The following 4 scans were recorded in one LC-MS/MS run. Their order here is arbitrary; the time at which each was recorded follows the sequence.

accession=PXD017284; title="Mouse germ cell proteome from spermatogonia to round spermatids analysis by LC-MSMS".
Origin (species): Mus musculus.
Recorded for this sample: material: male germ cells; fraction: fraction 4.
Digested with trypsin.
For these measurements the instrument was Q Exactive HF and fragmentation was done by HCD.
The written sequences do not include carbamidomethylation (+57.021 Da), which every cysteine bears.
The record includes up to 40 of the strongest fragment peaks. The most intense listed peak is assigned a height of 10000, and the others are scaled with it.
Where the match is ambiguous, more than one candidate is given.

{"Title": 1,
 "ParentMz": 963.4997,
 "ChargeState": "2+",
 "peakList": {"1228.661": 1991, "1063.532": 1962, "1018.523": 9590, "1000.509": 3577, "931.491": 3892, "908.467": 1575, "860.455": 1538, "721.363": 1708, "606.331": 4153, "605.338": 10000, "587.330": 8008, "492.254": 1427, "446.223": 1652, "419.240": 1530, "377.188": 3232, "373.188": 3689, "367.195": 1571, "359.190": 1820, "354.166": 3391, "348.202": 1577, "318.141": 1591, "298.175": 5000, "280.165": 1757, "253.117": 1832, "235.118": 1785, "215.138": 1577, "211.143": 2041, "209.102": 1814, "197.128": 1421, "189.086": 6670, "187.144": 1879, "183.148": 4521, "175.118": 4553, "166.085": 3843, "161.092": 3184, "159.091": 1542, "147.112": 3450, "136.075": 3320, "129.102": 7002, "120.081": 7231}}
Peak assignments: y1 (166.09); y2 (253.12); y3 (354.17); y9 (908.47); b2 (211.14); b3 (348.20); b4 (419.24); b6 (605.34); b9 (860.46); b10 (931.49); b11 (1018.52); b13 (1228.66); b6-H2O (587.33); b11-H2O (1000.51); a2 (183.15); internal TS-CO (161.09); internal LT-CO (187.14); internal TS (189.09); internal VP (197.13); internal HA (209.10); internal LT (215.14); internal PH (235.12); internal SPL-H2O (280.17); internal SPL (298.18); internal SGLT (359.19); internal PHASV (492.25); Imm-F (120.08)
Match: LPHASVPSAASPLSSGLTSF
Posterior probability: 99%
Recorded at 75.3 min

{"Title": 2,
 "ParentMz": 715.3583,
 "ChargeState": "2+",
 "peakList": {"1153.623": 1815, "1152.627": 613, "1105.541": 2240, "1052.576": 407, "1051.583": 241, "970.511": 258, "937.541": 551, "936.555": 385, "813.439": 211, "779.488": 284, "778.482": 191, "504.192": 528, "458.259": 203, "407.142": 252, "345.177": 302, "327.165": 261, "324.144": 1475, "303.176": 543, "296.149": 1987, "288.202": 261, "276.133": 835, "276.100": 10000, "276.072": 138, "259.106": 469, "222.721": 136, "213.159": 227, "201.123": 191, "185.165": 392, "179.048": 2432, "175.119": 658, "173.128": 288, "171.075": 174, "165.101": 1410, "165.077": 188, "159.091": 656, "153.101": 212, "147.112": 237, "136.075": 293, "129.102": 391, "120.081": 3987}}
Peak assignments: y1 (179.05); y2 (276.10); y3 (407.14); y4 (504.19); b2 (213.16); b5 (458.26); b9 (813.44); a2 (185.17); internal STGV (345.18)
Match: VISTGVQAGIPMPC
Posterior probability: 99%
Recorded at 66.1 min

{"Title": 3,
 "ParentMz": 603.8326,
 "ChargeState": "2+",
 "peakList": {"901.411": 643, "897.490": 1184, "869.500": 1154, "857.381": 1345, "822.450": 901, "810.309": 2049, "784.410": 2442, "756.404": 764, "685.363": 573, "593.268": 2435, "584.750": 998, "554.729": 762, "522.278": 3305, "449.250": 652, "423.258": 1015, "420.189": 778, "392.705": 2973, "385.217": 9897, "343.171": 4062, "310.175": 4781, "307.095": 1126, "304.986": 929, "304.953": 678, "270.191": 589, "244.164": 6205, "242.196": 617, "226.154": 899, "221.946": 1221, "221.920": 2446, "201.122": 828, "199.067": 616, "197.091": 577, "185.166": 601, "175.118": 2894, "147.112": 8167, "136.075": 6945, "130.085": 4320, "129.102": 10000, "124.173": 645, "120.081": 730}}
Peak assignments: y1 (147.11); y2 (310.18); y3 (423.26); y6 (822.45); b2 (270.19); b3 (385.22); b4 (522.28); b5++ (343.17); b6 (784.41); b6++ (392.71); b7 (897.49); b7++ (449.25); y1-H2O (129.10); y1-NH3 (130.09); a2 (242.20); a7 (869.50); Imm-Y (136.08)
Match: RLN[+0.9840]HYVLYK
Posterior probability: 99%
Recorded at 33.1 min

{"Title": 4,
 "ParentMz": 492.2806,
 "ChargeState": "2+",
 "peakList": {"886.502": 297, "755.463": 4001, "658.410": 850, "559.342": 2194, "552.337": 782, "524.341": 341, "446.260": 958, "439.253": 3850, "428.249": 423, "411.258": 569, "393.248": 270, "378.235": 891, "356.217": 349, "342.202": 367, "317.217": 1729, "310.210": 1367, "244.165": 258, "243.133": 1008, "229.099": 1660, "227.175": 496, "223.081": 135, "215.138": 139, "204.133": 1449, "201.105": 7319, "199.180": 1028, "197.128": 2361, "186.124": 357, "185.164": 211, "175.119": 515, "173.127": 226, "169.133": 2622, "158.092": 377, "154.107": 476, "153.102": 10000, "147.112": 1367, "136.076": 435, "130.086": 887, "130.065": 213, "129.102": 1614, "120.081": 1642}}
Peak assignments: y1 (147.11); y2 (204.13); y3 (317.22); y4 (446.26); y5 (559.34); y6 (658.41); y7 (755.46); y7++ (378.24); y8 (886.50); b2 (229.10); y1-H2O (129.10); y1-NH3 (130.09); y2-H2O (186.12); y4-H2O (428.25); a2 (201.11); internal PV-CO (169.13); internal PV (197.13); internal LE-CO (215.14); internal LE (243.13); internal PVL (310.21); internal VLE (342.20); internal LEI (356.22); internal PVLE (439.25); internal PVLEI (552.34)
Match: PMPVLEIGK
Posterior probability: 99%
Recorded at 56.7 min